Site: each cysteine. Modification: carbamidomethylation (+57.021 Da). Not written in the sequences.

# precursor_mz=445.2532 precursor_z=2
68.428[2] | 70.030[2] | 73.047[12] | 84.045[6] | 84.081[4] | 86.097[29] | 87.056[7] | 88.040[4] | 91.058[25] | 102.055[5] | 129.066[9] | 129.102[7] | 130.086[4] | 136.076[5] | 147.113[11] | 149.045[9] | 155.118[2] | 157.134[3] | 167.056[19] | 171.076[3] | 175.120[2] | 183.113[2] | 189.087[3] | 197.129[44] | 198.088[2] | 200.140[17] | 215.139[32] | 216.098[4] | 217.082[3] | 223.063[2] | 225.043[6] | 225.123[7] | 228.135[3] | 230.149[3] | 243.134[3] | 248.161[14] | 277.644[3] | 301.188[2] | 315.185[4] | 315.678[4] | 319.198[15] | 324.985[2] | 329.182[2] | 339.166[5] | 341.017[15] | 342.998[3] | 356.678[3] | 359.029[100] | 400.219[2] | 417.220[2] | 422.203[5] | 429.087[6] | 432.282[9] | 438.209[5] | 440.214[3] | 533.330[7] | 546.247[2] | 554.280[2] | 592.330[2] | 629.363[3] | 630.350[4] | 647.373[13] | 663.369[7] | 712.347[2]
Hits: {"EINTLATK": "99%"}
Mods: none | Error: +0.2 ppm | Intensity explained: 38% | Bonds covered: 6 of 7 | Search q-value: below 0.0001 | Residues the ladder does not order: E1-I2
Assignments:
68.428[2] ? | 70.030[2] ? | 73.047[12] ? | 84.045[6] imm E-H2O | 84.081[4] imm K-NH3 | 86.097[29] imm L/I | 87.056[7] imm N | 88.040[4] ? | 91.058[25] ? | 102.055[5] a1 | 129.066[9] ? | 129.102[7] y1-H2O | 130.086[4] y1-NH3 | 136.076[5] ? | 147.113[11] y1 | 149.045[9] ? | 155.118[2] ? | 157.134[3] ? | 167.056[19] ? | 171.076[3] ? | 175.120[2] ? | 183.113[2] ? | 189.087[3] ? | 197.129[44] ? | 198.088[2] ? | 200.140[17] ? | 215.139[32] a2 | 216.098[4] ? | 217.082[3] ? | 223.063[2] ? | 225.043[6] ? | 225.123[7] b2-H2O | 228.135[3] ? | 230.149[3] y2-H2O | 243.134[3] b2 | 248.161[14] y2 | 277.644[3] ? | 301.188[2] y3-H2O | 315.185[4] y6-H2O++ | 315.678[4] y6-NH3++ | 319.198[15] y3 | 324.985[2] ? | 329.182[2] a3 | 339.166[5] b3-H2O | 341.017[15] ? | 342.998[3] ? | 356.678[3] ? | 359.029[100] ? | 400.219[2] internal-NTLA | 417.220[2] ? | 422.203[5] ? | 429.087[6] ? | 432.282[9] y4 | 438.209[5] ? | 440.214[3] b4-H2O | 533.330[7] y5 | 546.247[2] ? | 554.280[2] b5-NH3 | 592.330[2] ? | 629.363[3] y6-H2O | 630.350[4] y6-NH3 | 647.373[13] y6 | 663.369[7] ? | 712.347[2] ?

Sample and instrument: The sample comes from Staphylococcus aureus. Recorded for this sample: material: cytoplasmic proteins; method: label-free nanoLC-MS/MS. Digested with trypsin.